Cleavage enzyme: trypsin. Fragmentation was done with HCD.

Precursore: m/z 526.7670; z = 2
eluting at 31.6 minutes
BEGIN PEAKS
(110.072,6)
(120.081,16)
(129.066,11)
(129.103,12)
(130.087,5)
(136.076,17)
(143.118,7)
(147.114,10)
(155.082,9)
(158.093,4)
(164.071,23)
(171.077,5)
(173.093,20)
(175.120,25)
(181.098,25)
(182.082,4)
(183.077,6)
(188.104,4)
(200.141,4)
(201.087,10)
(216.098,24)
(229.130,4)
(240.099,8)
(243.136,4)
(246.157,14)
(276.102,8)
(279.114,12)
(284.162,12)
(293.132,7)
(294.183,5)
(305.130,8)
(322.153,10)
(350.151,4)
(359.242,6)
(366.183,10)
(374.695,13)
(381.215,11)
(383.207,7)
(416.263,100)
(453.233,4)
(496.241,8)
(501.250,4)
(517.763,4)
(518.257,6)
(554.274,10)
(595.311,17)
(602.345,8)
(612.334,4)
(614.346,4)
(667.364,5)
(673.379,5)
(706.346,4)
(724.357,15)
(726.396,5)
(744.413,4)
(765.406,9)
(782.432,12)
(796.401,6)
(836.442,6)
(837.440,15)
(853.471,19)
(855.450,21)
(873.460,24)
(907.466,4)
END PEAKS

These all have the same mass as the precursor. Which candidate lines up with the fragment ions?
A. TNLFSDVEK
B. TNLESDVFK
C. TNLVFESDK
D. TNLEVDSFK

D, which is TNLEVDSFK. Matches among the b and y ions: 4 for A, 6 for B, 4 for C and 8 for D.

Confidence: confident
Identified fragments:
| m/z | ion |
|---|---|
| 147.114 | y1 |
| 294.183 | y2 |
| 381.215 | y3 |
| 496.241 | y4 |
| 595.311 | y5 |
| 724.357 | y6 |
| 837.440 | y7 |
| 216.098 | b2 |
| 129.103 | y1-H2O |
| 130.087 | y1-NH3 |
| 706.346 | y6-H2O |
| 188.104 | a2 |
| 517.763 | p-H2O^2 |
| 518.257 | p-NH3^2 |
| 120.081 | imm(F) |